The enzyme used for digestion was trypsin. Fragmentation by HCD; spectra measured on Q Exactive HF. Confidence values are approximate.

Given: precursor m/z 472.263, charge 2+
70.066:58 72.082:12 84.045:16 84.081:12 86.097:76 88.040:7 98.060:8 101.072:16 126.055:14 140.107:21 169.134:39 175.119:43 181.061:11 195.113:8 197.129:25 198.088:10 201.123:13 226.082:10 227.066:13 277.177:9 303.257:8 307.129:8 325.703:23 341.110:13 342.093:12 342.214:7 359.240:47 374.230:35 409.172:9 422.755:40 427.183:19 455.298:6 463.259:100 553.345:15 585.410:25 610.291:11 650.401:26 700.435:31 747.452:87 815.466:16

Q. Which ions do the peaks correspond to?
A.
175.119  y1
359.240  y2
585.410  y4
700.435  y5
815.466  y6
342.214  y2-17
455.298  y3-17
226.082  b2-18
227.066  b2-17
341.110  b3-18
342.093  b3-17
101.072  a1
463.259  prec-18^2+
84.045  imm Q-17
86.097  imm L/I
88.040  imm D

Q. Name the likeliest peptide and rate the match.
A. QDDILK[Propionyl]R
Confidence in the match: good

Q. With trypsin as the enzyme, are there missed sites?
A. No.

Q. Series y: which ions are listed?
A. y1, y2, y4, y5 and y6.

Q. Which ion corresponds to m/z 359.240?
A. The ion y2 gives the peak at m/z 359.240; it corresponds to the last 2 residues (KR), charge 1+.

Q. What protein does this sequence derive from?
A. Aminoacyl tRNA synthase complex-interacting multifunctional protein 2 (AIMP2, Q13155), residues 59 to 65.